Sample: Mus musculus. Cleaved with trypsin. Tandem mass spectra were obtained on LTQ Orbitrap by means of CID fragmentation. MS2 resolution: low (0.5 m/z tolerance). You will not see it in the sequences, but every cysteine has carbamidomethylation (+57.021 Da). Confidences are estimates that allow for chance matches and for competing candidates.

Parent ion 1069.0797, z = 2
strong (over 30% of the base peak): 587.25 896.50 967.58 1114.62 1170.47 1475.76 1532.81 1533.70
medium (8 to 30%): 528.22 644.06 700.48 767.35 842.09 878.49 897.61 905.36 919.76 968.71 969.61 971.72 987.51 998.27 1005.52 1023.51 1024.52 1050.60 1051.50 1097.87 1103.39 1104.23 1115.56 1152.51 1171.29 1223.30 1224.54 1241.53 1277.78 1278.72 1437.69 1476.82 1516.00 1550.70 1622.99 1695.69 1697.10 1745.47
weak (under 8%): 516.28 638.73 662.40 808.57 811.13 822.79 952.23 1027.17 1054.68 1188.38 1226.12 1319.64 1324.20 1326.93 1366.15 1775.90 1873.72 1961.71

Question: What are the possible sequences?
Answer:
#1 TVQLYGPTYFAPVINQVAR [confident]

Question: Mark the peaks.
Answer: y8 = 896.50, y14 = 1532.81, y10 = 1114.62, y9 = 967.58, y13 = 1475.76, y5 = 587.25, b10 = 1170.47, y14 iso1 = 1533.70, b9-18 = 1005.52, b9 = 1023.51, y13 iso1 = 1476.82, b11 = 1241.53, b13 = 1437.69, y8 iso1 = 897.61, y9 iso1 = 968.71, b10-18 = 1152.51, y11 = 1277.78, y6 = 700.48, y10 iso1 = 1115.56, b9 iso1 = 1024.52, b14 = 1550.70, b10 iso1 = 1171.29, y11 iso1 = 1278.72, y14^2+ = 767.35, y8-18 = 878.49, b6 = 662.40, b16-17 = 1775.90